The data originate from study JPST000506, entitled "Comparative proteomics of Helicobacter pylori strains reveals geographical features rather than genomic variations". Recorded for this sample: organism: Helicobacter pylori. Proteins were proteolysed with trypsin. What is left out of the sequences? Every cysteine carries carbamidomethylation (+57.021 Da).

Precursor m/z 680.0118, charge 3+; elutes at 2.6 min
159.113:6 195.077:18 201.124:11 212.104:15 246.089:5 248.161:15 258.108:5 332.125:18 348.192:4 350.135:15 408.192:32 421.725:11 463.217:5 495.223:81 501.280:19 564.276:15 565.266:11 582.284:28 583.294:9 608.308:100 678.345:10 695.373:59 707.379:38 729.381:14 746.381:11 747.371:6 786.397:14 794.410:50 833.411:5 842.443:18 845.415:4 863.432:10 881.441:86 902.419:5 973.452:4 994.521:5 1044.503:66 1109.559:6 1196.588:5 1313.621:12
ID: NPSPSVIFSDLSSVLSCTK (confident, 98%)
Modifications: only the fixed ones | Molecular formula: C88H144N22O31S | Error: +2.3 ppm | Matched intensity: 85% | Cleavages seen: 13 of 18 | Order not fixed by the main ion series: N1-P2, S3-V6, T18-K19
Peak identities:
159.113 6 none
195.077 18 b2-NH3
201.124 11 internal LS
212.104 15 b2
246.089 5 none
248.161 15 y2
258.108 5 none
332.125 18 internal FSD-H2O
348.192 4 internal IFS
350.135 15 internal FSD
408.192 32 y3
421.725 11 none
463.217 5 internal IFSD
495.223 81 y4
501.280 19 none
564.276 15 b6-H2O
565.266 11 b6-NH3
582.284 28 b6
583.294 9 none
608.308 100 y5
678.345 10 b7-NH3
695.373 59 b7
707.379 38 y6
729.381 14 none
746.381 11 none
747.371 6 none
786.397 14 none
794.410 50 y7
833.411 5 none
842.443 18 b8
845.415 4 none
863.432 10 y8-H2O
881.441 86 y8
902.419 5 none
973.452 4 none
994.521 5 y9
1044.503 66 b10
1109.559 6 y10
1196.588 5 y11
1313.621 12 none